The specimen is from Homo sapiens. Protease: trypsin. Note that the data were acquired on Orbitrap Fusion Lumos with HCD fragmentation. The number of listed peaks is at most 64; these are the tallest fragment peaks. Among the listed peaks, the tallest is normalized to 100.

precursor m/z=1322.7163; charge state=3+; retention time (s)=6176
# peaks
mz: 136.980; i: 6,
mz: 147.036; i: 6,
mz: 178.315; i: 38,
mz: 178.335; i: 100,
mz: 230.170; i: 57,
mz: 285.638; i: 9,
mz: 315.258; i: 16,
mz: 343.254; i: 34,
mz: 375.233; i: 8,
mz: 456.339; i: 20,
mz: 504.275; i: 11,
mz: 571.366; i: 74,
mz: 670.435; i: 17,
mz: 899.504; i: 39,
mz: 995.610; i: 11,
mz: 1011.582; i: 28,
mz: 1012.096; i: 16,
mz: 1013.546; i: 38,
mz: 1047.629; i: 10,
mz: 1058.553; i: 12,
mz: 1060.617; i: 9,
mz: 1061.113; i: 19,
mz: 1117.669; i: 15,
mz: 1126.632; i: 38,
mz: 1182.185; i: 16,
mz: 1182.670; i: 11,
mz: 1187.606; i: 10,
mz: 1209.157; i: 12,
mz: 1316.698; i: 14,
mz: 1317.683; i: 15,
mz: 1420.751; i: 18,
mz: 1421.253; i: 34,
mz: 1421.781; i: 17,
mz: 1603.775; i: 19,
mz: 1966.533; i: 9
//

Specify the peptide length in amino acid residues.
It contains 31 residues.

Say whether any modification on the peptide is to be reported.
Modified: yes (a TMT 6/10/11-plex tag on the N-terminus and a TMT 6/10/11-plex tag on K14).

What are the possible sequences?
1. (+229.16)-ILDVNDNIPVVENK(+229.16)VLEGMVEENQVNVEVTR, 99%

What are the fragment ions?
- y3, 375.23
- y4, 504.28
- y9, 1058.55
- y10, 1187.61
- y14, 1603.78
- y23^2, 1420.75
- b1, 343.25
- b2, 456.34
- b3, 571.37
- b4, 670.44
- b6, 899.50
- b7, 1013.55
- b8, 1126.63
- b14^2, 1011.58
- b15^2, 1061.11
- b16^2, 1117.67
- b17^2, 1182.19
- a1, 315.26
- tag ion, 230.17
- y23^2 iso1, 1421.25